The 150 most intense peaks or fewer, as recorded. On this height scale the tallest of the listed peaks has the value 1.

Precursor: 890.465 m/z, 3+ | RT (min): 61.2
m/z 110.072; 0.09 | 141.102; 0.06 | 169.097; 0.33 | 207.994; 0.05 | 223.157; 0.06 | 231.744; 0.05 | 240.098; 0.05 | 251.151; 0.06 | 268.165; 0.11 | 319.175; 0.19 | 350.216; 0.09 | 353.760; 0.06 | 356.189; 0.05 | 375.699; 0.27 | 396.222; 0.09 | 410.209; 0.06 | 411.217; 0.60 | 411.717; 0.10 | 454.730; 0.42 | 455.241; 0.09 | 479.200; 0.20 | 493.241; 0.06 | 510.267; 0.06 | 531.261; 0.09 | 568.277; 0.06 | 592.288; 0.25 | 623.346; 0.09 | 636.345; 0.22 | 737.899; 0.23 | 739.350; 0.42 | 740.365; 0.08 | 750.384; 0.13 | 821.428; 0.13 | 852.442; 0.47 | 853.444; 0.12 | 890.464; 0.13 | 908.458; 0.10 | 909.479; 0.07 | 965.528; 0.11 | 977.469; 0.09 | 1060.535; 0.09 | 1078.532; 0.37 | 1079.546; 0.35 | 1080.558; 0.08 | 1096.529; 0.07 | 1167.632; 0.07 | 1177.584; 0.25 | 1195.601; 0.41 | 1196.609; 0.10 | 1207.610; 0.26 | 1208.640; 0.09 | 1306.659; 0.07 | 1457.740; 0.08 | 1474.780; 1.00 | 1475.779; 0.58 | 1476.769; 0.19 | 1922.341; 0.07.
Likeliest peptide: HLVTGQNASSTVPAVQNLLFLC[Carbamidomethyl]GSR
Assignment confidence: 0.99
Modified residues: carbamidomethylation on C22 | Elemental formula: C115H189N35O36S | Measured neutral mass: 2668.373 Da
Assignments:
1474.780: y13+
411.217: b8++
1475.779: y13+ isotope
852.442: y7+
454.730: b9++
739.350: y6+
1195.601: b12+
1078.532: b11-H2O+
169.097: internal PA
375.699: b7++
1207.610: y10+
592.288: y5+
1177.584: b12-H2O+
737.899: y13++
636.345: b6+
479.200: y4+
319.175: y3+
750.384: b7+
821.428: b8+
890.464: precursor+++
853.444: y7+ isotope
268.165: internal VPA
965.528: y8+
908.458: b9+
1196.609: b12+ isotope
411.717: b8++ isotope
350.216: b3+
110.072: Imm-H
623.346: internal PAVQNL
396.222: internal PAVQ
977.469: b10-H2O+
1457.740: y13-NH3+
1096.529: b11+
909.479: b18++
251.151: b2+
510.267: internal PAVQN
141.102: internal PA-CO
223.157: a2+

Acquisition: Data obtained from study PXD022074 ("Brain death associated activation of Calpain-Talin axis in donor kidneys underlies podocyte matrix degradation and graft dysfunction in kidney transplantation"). Sample source (organism): Homo sapiens. Protein digestion was performed with trypsin. Instrument = Q Exactive HF.